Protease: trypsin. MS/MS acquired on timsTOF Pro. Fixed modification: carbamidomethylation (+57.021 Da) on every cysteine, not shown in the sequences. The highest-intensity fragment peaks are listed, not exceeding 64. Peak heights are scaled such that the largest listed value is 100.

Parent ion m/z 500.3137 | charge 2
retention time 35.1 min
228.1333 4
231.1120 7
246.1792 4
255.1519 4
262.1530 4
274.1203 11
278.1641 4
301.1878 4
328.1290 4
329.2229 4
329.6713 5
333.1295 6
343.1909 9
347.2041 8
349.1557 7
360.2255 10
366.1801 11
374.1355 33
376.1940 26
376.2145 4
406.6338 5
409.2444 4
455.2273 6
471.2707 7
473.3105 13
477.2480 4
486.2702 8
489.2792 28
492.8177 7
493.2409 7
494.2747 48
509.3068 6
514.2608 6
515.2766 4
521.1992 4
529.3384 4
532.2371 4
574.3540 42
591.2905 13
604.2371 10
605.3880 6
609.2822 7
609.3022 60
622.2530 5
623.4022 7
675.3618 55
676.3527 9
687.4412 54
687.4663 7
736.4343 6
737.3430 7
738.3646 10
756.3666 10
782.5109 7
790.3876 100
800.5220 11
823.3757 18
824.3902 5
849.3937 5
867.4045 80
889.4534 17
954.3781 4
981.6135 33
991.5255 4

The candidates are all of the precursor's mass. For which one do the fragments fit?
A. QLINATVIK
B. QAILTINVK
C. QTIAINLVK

Candidate B.

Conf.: 0.99
Fragment annotation: 246.1792 [y2] | 343.1909 [y3-NH3] | 360.2255 [y3] | 409.2444 [b4-NH3] | 473.3105 [y4] | 509.3068 [b5-H2O] | 574.3540 [y5] | 687.4412 [y6] | 736.4343 [b7-H2O] | 782.5109 [y7-H2O] | 800.5220 [y7]